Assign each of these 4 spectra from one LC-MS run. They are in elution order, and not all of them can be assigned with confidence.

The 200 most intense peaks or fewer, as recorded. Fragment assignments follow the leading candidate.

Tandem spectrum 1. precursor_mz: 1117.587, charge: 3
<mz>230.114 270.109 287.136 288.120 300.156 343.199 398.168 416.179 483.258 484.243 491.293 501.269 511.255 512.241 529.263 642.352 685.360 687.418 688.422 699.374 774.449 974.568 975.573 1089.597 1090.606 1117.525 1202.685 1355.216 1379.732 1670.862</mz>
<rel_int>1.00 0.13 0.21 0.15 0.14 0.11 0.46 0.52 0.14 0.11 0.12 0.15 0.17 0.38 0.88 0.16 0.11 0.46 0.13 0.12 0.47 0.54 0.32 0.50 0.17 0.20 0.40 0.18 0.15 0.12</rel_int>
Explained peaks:
491.29,y4
288.12,b3
416.18,b4
529.26,b5
642.35,b6
699.37,b7
270.11,b3-H2O
398.17,b4-H2O
511.26,b5-H2O
512.24,b5-NH3
501.27,a5
343.20,internal TQI
Possible identities:
1) GETQILGVTTLN[+0.9840]M[+15.9949]LKMEQQIDSLSPITSKR isolated at M+2 - 25%
2) GETQILGVTTLNMLKM[+15.9949]EQQIDSLSPITSKR isolated at M+3 - 10%
3) GETQILGVTTLNM[+15.9949]LKMEQQIDSLSPITSKR isolated at M+3 - 10%
4) GETQILGVTTLNM[+15.9949]LKMEQQ[+0.9840]IDSLSPITSKR isolated at M+2 - 10%

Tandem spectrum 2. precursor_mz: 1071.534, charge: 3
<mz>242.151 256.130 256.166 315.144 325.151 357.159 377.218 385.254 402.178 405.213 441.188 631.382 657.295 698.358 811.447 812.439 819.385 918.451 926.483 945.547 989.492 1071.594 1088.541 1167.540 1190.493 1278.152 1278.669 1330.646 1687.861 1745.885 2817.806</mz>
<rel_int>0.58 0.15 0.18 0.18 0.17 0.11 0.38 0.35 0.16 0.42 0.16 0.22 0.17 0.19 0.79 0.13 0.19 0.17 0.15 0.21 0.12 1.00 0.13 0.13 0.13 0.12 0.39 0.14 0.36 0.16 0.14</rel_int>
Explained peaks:
698.36,y6
811.45,y7
926.48,y8
1278.15,y23 2+
315.14,b3
402.18,b4
657.30,b7
441.19,b5-H2O
256.13,internal GPT
256.17,internal LAA
Possible identities:
1) AGWSGPTPLGTLEYVDRETLAADLGTVHER isolated at M+1 - 60%

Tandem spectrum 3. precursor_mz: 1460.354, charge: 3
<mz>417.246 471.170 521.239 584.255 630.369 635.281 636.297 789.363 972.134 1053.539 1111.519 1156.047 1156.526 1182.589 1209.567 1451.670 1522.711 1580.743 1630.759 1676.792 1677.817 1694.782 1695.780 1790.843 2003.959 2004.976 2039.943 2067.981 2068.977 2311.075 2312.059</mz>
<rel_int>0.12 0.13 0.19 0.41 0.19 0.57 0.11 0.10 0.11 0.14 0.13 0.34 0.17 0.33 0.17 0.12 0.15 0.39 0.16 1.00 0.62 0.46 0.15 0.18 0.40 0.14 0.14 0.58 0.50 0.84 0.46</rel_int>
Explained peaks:
417.25,y3
1053.54,y8
1182.59,y9
1522.71,y12
1676.79,y14
1790.84,y15
2311.08,y19
1156.05,y19 2+
471.17,b4
584.26,b5
1209.57,b11
1451.67,b13
1580.74,b14
1694.78,b15
2067.98,b18
521.24,internal PPYY
1695.78,b15 isotope
2068.98,b18 isotope
2312.06,y19 isotope
Possible identities:
1) DAM[+15.9949]HIPITDAQLEENPYLPPYYNPGPQDETIQYMLER isolated at M+1 - 90%

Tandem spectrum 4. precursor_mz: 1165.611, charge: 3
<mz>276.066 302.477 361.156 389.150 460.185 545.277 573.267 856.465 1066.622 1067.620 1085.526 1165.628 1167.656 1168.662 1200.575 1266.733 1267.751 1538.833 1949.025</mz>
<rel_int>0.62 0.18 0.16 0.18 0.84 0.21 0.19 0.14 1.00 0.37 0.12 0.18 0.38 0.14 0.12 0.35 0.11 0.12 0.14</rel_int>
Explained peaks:
856.47,y7
1066.62,y9
1167.66,y10
1266.73,y11
460.19,b4
573.27,b5
545.28,a5
276.07,internal C[+57.0215]D
389.15,internal IC[+57.0215]D
1067.62,y9 isotope
1168.66,y10 isotope
Possible identities:
1) AIC[+57.0215]DIPSVSGDEKTLADAIEAAVTPLGHLQVFR isolated at M+1 - 60%

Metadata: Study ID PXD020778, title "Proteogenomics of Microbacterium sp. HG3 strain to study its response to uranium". Organism of origin: Microbacterium sp. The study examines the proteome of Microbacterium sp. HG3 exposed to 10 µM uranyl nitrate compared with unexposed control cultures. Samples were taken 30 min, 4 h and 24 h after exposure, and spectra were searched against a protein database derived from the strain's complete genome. Conditions of this sample: strain: HG3. Peptides were generated by digestion with trypsin. Measured on Q Exactive HF.